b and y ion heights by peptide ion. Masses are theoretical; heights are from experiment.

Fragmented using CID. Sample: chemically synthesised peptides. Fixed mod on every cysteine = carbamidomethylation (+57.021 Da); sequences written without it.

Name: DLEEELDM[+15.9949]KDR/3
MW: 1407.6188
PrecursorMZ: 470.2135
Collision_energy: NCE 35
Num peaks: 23
175.119 2 y1
229.118 15 b2
283.142 2 y4++
290.146 1 y2
340.655 8 y5++
358.161 3 b3
397.197 4 y6++
418.241 2 y3
461.719 27 y7++
487.203 2 b4
526.240 30 y8++
560.247 1 b9++
565.276 1 y4
590.761 100 y9++
616.246 1 b5
617.761 1 b10++
647.303 1 y10++
680.303 1 y5
729.330 2 b6
793.387 1 y6
844.357 1 b7
991.392 1 b8
1051.472 1 y8

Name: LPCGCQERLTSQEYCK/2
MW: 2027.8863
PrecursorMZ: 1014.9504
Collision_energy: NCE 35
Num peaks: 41
307.143 12 y2
371.175 5 b3
428.196 1 b4
470.207 29 y3
501.218 2 b8++
514.740 1 y8++
588.227 3 b5
599.249 20 y4
608.284 1 b10++
651.800 4 b11++
657.311 3 y10++
715.829 7 b12++
716.285 8 b6
721.341 2 y11++
727.308 13 y5
780.351 22 b13++
801.356 8 y12++
814.340 48 y6
829.867 26 y13++
845.328 15 b7
861.882 23 b14++
909.882 72 y14++
915.388 32 y7
941.898 24 b15++
958.408 100 y15++
1001.429 20 b8
1028.472 9 y8
1114.513 32 b9
1184.573 31 y9
1215.561 49 b10
1302.593 18 b11
1313.615 12 y10
1430.651 46 b12
1441.674 12 y11
1559.694 81 b13
1601.705 3 y12
1658.726 28 y13
1722.757 73 b14
1818.757 16 y14
1882.788 3 b15
1915.810 2 y15

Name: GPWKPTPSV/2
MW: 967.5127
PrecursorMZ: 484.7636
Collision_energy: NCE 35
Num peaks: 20
155.081 8 b2
205.118 6 y2
235.132 1 b4++
283.658 1 b5++
302.171 88 y3
334.182 1 b6++
341.161 35 b3
382.708 19 b7++
403.219 7 y4
407.727 18 y7++
426.224 66 b8++
456.253 13 y8++
469.256 26 b4
500.271 32 y5
566.309 3 b5
628.366 42 y6
667.356 100 b6
764.409 2 b7
814.446 44 y7
851.441 24 b8

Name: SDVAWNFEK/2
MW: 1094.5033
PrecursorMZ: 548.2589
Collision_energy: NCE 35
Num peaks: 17
203.066 11 b2
276.155 4 y2
302.135 40 b3
362.177 1 y5++
373.172 36 b4
423.224 9 y3
447.229 23 y7++
504.743 1 y8++
537.267 38 y4
559.251 13 b5
673.294 4 b6
723.346 92 y5
794.383 100 y6
820.362 5 b7
893.452 37 y7
949.405 11 b8
1008.479 1 y8

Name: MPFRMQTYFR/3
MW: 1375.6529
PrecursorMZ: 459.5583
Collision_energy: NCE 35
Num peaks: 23
175.119 3 y1
229.101 1 b2
243.129 1 y3++
266.639 1 b4++
322.187 1 y2
332.159 1 b5++
357.682 1 y5++
376.169 1 b3
396.188 1 b6++
485.251 1 y3
501.253 1 y7++
528.244 1 b8++
532.270 1 b4
574.787 16 y8++
586.298 1 y4
601.778 3 b9++
623.313 100 y9++
663.311 1 b5
714.357 1 y5
791.369 1 b6
845.397 1 y6
892.417 1 b7
1055.480 1 b8

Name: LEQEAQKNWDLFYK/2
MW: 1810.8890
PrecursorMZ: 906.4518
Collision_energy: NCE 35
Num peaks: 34
310.176 28 y2
371.193 8 b3
414.217 2 b7++
457.245 35 y3
471.238 1 b8++
500.235 8 b4
557.290 2 y8++
570.329 88 y4
571.272 39 b5
621.319 1 y9++
621.791 11 b10++
656.838 5 y10++
678.333 5 b11++
685.356 27 y5
699.331 24 b6
721.359 9 y11++
751.867 5 b12++
785.388 62 y12++
827.426 12 b7
833.399 6 b13++
849.910 9 y13++
871.435 42 y6
941.469 13 b8
985.478 95 y7
1113.573 70 y8
1127.548 15 b9
1241.631 33 y9
1242.575 100 b10
1312.668 49 y10
1355.659 33 b11
1441.711 15 y11
1502.727 28 b12
1569.770 3 y12
1665.791 11 b13

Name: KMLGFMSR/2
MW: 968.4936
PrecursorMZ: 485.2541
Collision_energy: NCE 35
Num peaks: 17
175.119 2 y1
260.143 9 b2
262.151 3 y2
289.162 1 b5++
299.144 1 y5++
373.227 7 b3
393.191 7 y3
398.198 1 b7++
421.207 2 y7++
430.248 2 b4
540.260 8 y4
577.317 3 b5
597.281 43 y5
708.357 2 b6
710.365 96 y6
795.389 3 b7
841.406 100 y7